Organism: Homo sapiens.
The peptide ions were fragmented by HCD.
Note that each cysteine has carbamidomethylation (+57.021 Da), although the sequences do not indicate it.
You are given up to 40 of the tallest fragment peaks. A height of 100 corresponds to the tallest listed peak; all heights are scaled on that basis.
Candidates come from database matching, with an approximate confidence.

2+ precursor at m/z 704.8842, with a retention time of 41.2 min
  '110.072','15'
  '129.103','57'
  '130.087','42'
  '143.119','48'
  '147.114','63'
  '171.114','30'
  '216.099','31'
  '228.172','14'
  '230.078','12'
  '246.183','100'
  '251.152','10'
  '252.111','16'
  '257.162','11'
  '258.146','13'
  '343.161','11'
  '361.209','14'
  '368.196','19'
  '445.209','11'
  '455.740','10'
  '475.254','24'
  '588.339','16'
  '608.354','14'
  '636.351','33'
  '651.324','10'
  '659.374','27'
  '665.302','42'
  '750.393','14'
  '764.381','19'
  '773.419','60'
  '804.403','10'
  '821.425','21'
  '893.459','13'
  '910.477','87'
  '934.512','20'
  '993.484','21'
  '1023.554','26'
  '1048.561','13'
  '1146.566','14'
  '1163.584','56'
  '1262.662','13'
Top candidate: GLSQLHNALNDVK (confidence 0.99)
Molecular formula: C60H101N19O20
Precursor mass error: +4.8 ppm
Backbone bonds with an ion: 11 of 12
Species: Homo sapiens
Neutral mass: 1407.754 Da
Residues whose order the peaks leave open: G1-L2
Labelled peaks: 110.07 -> immonium H, 129.10 -> y1-H2O, 130.09 -> y1-NH3, 143.12 -> a2, 147.11 -> y1, 171.11 -> b2, 216.10 -> internal SQ, 228.17 -> y2-H2O, 230.08 -> internal ND, 246.18 -> y2, 251.15 -> internal LH, 252.11 -> internal HN, 258.15 -> b3, 343.16 -> internal LND, 361.21 -> y3, 368.20 -> b4-H2O, 455.74 -> y8²⁺, 475.25 -> y4, 588.34 -> y5, 608.35 -> a6, 636.35 -> b6, 659.37 -> y6, 750.39 -> b7, 773.42 -> y7, 804.40 -> b8-NH3, 821.43 -> b8, 893.46 -> y8-NH3, 910.48 -> y8, 934.51 -> b9, 1023.55 -> y9, 1048.56 -> b10, 1146.57 -> b11-NH3, 1163.58 -> b11, 1262.66 -> b12